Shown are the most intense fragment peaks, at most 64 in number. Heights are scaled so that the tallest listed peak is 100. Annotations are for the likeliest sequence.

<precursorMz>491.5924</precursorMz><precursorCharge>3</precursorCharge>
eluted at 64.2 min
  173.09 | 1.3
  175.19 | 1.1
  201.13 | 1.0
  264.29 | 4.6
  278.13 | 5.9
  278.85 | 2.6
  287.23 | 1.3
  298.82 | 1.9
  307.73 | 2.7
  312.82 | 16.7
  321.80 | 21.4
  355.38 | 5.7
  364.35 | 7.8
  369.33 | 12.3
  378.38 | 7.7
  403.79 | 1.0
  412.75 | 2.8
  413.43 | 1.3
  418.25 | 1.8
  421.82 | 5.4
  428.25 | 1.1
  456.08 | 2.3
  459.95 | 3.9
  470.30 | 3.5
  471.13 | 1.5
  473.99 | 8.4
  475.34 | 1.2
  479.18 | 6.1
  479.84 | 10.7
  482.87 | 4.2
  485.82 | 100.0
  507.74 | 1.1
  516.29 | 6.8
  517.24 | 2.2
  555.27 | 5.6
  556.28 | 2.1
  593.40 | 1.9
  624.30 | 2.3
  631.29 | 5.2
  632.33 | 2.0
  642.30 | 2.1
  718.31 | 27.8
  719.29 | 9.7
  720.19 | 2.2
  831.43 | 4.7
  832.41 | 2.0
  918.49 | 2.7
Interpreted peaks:
| m/z | ion |
|---|---|
| 516.29 | y5 |
| 631.29 | y6 |
| 718.31 | y7 |
| 831.43 | y8 |
| 918.49 | y9 |
| 459.95 | y9^2+ |
| 418.25 | b2 |
| 555.27 | b3 |
| 278.13 | b3^2+ |
| 642.30 | b4 |
| 321.80 | b4^2+ |
| 378.38 | b5^2+ |
| 421.82 | b6^2+ |
| 479.18 | b7^2+ |
| 624.30 | b4-H2O |
| 312.82 | b4-H2O^2+ |
| 369.33 | b5-H2O^2+ |
| 412.75 | b6-H2O^2+ |
| 470.30 | b7-H2O^2+ |
| 485.82 | precursor-H2O^3+ |
| 517.24 | y5 isotope |
| 556.28 | b3 isotope |
| 632.33 | y6 isotope |
| 719.29 | y7 isotope |
| 832.41 | y8 isotope |
Top hit: [TMT6plex]-TSHSISDGNGLR
Probability correct: 99%
Close rivals: none
Modified residues: a TMT 6/10/11-plex tag on the N-terminus
Calculated monoisotopic mass: 1471.7582 Da
Cleavage: one end was not made by the enzyme
Residues the ladder does not order: T1-S2, G8-R12

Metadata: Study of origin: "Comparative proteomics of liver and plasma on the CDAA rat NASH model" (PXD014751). Organism: Rattus norvegicus. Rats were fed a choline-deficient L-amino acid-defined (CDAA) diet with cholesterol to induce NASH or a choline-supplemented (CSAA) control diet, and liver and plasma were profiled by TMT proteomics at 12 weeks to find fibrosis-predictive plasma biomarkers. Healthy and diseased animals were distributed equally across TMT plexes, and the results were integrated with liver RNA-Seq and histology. The sample: strain: Han Wistar (RjHan:WI); time: 12 weeks on diet; diet: CDAA and CSAA animals mixed in one TMT plex. Cleaved with trypsin. Spectra were recorded on Orbitrap Fusion Lumos using CID fragmentation. Fragment m/z values are accurate only to about 0.5.